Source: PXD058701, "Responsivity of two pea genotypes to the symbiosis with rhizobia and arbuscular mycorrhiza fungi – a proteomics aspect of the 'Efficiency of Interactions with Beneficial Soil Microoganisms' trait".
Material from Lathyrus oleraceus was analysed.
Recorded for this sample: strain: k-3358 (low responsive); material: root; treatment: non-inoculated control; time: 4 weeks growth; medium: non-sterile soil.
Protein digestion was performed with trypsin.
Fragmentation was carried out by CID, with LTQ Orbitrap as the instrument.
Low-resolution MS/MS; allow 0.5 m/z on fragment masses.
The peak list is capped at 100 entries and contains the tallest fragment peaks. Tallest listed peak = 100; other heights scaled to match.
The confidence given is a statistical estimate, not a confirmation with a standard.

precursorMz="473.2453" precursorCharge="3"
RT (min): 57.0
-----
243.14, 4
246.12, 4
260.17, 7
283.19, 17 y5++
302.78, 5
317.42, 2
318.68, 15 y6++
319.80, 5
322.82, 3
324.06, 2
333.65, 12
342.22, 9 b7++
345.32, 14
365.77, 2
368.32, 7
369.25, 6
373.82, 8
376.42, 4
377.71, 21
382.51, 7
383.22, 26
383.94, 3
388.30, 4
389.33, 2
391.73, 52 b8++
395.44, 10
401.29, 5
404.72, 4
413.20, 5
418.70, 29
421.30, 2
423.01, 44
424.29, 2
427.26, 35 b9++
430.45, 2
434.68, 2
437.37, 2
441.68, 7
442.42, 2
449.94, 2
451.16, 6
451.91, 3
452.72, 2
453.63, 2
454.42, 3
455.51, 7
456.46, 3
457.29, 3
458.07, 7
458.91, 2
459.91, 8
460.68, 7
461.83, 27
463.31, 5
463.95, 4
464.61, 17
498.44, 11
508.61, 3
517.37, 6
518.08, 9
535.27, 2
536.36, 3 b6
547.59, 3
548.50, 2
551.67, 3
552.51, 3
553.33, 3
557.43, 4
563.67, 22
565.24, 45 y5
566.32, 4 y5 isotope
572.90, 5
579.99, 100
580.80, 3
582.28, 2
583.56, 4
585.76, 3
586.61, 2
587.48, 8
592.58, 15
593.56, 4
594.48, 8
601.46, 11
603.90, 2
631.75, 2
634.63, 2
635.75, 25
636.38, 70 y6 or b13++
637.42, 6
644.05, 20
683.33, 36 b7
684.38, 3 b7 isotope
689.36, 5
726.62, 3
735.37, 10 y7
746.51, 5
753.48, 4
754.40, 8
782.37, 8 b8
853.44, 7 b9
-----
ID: VHGGANFVAPGYTK
Est. probability: 90%
Not ruled out: none in contention
PTMs: none; Intensity explained: 31%; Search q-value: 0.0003; Neutral mass: 1416.714 Da